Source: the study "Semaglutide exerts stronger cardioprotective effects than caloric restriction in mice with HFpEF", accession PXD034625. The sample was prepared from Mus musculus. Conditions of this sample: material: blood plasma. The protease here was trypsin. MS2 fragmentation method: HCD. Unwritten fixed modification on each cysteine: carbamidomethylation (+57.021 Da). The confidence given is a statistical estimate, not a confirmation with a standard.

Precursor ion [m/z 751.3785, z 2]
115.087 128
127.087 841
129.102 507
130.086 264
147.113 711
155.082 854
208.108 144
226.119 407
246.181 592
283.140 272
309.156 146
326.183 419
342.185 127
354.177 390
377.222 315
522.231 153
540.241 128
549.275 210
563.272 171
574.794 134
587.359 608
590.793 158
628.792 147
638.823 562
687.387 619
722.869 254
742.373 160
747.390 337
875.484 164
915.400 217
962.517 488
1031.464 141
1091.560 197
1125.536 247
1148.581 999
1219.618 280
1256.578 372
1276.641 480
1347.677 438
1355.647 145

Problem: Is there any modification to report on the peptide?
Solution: No modification to report.

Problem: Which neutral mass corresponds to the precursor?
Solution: 1500.742 Da. Working: subtract the proton mass 1.00728 from the m/z, then multiply by 2.

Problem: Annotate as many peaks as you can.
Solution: y1 = 147.113, y2 = 246.181, y3 = 377.222, y5 = 587.359, y6 = 747.390, y7 = 875.484, y8 = 962.517, y9 = 1091.560, y10 = 1148.581, y10²⁺ = 574.794, y11 = 1219.618, y12 = 1276.641, y12²⁺ = 638.823, y13 = 1347.677, y14²⁺ = 722.869, b2 = 155.082, b3 = 226.119, b4 = 283.140, b5 = 354.177, b7 = 540.241, b10 = 915.400, b12 = 1125.536, b12²⁺ = 563.272, b13 = 1256.578, b13²⁺ = 628.792, b14 = 1355.647, y1-H2O = 129.102, y1-NH3 = 130.086, b3-H2O = 208.108, b7-H2O = 522.231, a2 = 127.087, a5 = 326.183, p-H2O²⁺ = 742.373, int. PLM = 342.185

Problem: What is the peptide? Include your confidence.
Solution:
1) GPAGAGESKCPLMVK (prob. 99%)

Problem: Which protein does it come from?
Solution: Transthyretin (Ttr, P07309), residues 21 to 35.

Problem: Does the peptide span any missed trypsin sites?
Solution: 1 left uncut: after K9.

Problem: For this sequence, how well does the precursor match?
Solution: The deviation from the calculated m/z of 751.3787 is -0.3 ppm.